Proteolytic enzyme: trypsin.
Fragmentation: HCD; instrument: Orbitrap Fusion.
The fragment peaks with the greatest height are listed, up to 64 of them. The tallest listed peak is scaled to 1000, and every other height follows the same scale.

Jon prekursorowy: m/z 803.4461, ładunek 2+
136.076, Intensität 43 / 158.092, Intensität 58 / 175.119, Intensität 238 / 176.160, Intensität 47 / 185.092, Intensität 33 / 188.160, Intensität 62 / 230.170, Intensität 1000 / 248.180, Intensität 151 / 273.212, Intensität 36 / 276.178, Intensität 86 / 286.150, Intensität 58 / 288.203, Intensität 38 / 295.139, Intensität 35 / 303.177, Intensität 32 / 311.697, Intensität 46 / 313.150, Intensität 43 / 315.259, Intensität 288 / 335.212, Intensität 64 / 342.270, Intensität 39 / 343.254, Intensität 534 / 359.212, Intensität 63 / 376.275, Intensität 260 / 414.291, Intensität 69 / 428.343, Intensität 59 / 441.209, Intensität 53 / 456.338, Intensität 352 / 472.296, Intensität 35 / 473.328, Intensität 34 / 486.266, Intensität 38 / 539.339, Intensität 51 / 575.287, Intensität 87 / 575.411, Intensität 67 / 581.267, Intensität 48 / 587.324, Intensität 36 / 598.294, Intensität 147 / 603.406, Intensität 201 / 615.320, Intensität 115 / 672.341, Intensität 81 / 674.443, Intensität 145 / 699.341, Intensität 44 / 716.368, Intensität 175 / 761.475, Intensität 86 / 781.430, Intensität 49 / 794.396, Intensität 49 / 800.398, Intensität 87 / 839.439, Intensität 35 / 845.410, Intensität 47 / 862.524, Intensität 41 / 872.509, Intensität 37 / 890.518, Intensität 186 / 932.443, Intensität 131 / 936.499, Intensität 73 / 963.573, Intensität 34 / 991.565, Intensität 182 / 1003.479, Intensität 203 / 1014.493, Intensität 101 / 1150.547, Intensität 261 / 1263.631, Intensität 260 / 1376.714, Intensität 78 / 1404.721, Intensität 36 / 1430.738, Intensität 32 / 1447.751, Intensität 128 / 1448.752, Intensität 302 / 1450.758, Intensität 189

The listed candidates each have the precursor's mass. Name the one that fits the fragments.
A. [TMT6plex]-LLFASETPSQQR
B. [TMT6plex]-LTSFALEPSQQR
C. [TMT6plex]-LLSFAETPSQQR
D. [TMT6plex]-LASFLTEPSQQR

A, sequence [TMT6plex]-LLFASETPSQQR. The b and y ion matches total 16 for A, 7 for B, 12 for C and 10 for D.

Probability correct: 99%
Matched peaks:
| m/z | ion |
|---|---|
| 230.170 | tag ion |
| 343.254 | b1 |
| 456.338 | b2 |
| 315.259 | a1 |
| 1150.547 | y10 |
| 1263.631 | y11 |
| 175.119 | y1 |
| 1003.479 | y9 |
| 603.406 | b3 |
| 890.518 | b6 |
| 991.565 | b7 |
| 716.368 | y6 |
| 598.294 | y5-NH3 |
| 674.443 | b4 |
| 932.443 | y8 |
| 615.320 | y5 |
| 761.475 | b5 |
| 575.411 | a3 |
| 428.343 | a2 |
| 286.150 | y2-NH3 |
| 158.092 | y1-NH3 |
| 441.209 | int PSQQ |
| 845.410 | y7 |
| 699.341 | y6-NH3 |
| 313.150 | int PSQ |
| 862.524 | a6 |
| 872.509 | b6-H2O |
| 295.139 | int PSQ-H2O |
| 963.573 | a7 |
| 185.092 | int PS |
| 303.177 | y2 |